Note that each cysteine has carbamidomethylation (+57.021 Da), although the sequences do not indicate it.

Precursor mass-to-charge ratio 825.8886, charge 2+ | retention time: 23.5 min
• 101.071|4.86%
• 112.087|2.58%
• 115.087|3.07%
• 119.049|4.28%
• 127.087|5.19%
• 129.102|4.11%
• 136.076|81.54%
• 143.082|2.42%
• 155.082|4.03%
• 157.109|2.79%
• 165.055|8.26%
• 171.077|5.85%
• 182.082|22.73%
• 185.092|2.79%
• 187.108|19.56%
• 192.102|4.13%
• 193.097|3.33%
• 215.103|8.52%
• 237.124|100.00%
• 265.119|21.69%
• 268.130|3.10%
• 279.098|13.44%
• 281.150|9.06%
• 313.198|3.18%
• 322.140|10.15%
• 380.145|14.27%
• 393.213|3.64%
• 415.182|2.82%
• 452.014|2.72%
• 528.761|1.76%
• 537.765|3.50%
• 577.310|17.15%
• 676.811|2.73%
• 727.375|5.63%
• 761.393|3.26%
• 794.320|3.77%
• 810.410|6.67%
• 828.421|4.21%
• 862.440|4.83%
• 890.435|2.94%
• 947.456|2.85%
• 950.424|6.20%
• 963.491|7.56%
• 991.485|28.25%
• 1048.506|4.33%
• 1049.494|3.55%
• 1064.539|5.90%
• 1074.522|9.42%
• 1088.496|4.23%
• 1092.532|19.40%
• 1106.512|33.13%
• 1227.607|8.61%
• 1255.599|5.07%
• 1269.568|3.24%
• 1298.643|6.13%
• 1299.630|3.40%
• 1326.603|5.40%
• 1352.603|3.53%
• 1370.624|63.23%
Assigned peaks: 237.124 a2, 136.076 immonium Y, 1370.624 b12, 991.485 b9, 182.082 y1, 265.119 b2, 187.108 int(DV-CO), 1092.532 b10, 577.310 b5, 380.145 int(TYD), 279.098 int(YD), 322.140 b3, 1074.522 b10-H2O, 281.150 y2, 1227.607 a11, 215.103 int(DV), 963.491 a9, 1064.539 a10, 1255.599 b11, 862.440 b8, 1352.603 b12-H2O, 537.765 b10-H2O++, 761.393 b7, 313.198 int(GVR), 415.182 int(PSTE), 185.092 int(PS), 676.811 b12-H2O++, 112.087 immonium R-NH3
Rank 1: TYGVRPSTETYDVY (0.99)
Modifications: none
Formula: C74H107N17O26
Theoretical neutral mass: 1649.7573 Da
Error: +3.2 ppm
Bonds covered: 10 of 13
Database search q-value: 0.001
Protein's organism: Homo sapiens

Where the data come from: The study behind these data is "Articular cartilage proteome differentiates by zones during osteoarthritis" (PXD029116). Species of origin: Homo sapiens. Experimental condition: material: articular cartilage; extract: middle zone. Digestion protease: trypsin. The spectra were recorded on Q Exactive.